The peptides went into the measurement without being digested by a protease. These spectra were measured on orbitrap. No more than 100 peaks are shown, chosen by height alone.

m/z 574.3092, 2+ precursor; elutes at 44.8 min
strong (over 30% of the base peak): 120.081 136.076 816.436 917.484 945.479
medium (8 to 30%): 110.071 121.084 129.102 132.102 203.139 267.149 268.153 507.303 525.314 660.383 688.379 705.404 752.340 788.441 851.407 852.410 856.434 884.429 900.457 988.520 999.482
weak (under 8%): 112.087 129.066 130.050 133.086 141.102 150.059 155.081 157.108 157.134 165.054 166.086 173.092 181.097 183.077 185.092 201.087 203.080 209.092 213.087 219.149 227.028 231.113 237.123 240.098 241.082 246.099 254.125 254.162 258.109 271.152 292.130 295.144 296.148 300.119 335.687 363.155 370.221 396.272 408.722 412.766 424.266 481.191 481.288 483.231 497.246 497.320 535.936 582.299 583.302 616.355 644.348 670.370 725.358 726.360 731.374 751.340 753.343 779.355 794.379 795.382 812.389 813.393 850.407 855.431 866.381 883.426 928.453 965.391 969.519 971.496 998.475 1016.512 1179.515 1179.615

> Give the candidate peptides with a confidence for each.
RPGLTYQEAL
Assignment confidence: 99%

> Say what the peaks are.
imm R-NH3 (112.087), y1 (132.102), imm Y (136.076), y2 (203.139), b2 (254.162), b6-H2O++ (335.687), a4 (396.272), b7++ (408.722), b4 (424.266), a5 (497.320), b5-H2O (507.303), b5 (525.314), a6 (660.383), b6-H2O (670.370), b6 (688.379), a7 (788.441), b7 (816.436), a8 (917.484), b8-NH3 (928.453), b8 (945.479), a9 (988.520), b9-NH3 (999.482), b9 (1016.512)